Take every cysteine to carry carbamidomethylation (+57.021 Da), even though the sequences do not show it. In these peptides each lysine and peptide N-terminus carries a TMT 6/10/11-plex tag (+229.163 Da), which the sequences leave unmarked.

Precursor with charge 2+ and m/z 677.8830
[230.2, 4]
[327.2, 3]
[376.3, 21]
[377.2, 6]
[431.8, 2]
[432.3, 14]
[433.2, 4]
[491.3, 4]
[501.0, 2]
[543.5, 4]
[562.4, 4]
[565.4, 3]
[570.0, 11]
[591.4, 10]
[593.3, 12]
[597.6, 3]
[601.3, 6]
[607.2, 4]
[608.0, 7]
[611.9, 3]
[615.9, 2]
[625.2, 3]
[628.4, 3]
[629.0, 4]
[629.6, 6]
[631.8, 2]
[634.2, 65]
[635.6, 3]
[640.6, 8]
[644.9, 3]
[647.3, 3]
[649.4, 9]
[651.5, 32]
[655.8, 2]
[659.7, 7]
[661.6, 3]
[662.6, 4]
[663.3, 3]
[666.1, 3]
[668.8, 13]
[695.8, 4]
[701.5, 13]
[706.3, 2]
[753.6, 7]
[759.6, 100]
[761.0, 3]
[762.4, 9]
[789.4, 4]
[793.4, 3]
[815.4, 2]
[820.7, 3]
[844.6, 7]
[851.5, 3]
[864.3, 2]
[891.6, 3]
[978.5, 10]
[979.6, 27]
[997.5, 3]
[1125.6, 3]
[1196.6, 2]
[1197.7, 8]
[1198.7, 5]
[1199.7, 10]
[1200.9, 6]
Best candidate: FSEISADK
ID confidence: 99%
PTMs: only the fixed ones | Explained intensity: 23% | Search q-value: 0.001 | Protein's organism: Mus musculus | Measured neutral mass: 1353.751 Da
Interpreted peaks: y1 376.3 | b1 377.2 | y2 491.3 | y3 562.4 | a3 565.4 | b3 593.3 | y4 649.4 | precursor-H2O++ 668.8 | b4 706.3 | y5 762.4 | b5 793.4 | y6 891.6 | y7 978.5 | b7 979.6

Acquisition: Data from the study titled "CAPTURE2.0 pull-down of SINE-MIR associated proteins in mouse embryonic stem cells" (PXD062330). Taxonomy: Mus musculus. Sample conditions: strain: embryonic stem cells; material: cells; extract: CAPTURE2.0 biotin pull-down (biotinylated dCas9 with MIR-targeting sgRNAs). Proteolysis was carried out with trypsin. Mass spectrometer Orbitrap Eclipse, fragmentation CID. MS2 resolution: low (0.5 m/z tolerance).